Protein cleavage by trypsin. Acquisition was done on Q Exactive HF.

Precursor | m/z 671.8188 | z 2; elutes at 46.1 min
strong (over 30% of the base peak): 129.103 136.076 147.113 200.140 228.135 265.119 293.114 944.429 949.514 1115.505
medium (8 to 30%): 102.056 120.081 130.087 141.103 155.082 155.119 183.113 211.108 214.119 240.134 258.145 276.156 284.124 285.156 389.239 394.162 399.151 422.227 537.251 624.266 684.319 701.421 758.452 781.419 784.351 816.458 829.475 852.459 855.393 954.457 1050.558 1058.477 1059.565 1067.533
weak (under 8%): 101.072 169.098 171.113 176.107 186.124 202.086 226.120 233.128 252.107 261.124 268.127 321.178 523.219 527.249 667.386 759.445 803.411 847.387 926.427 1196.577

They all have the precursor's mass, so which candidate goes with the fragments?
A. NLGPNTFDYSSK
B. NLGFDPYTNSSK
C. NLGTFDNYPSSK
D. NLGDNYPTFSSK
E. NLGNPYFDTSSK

Answer: E
How many b and y ions match? 7 for A, 6 for B, 6 for C, 6 for D and 11 for E.

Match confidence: secure, 99%
Matched peaks:
120.081	F immonium
129.103	y(1)-H2O
130.087	y(1)-NH3
136.076	Y immonium
147.113	y(1)
171.113	internal LG
200.140	a(2)
211.108	b(2)-NH3
228.135	b(2)
233.128	internal PY-CO
261.124	internal PY
268.127	b(3)-NH3
285.156	b(3)
321.178	y(3)
422.227	y(4)
523.219	internal PYFD
537.251	y(5)
624.266	internal PYFDT
684.319	y(6)
847.387	y(7)
926.427	y(8)-H2O
944.429	y(8)
1058.477	y(9)
1115.505	y(10)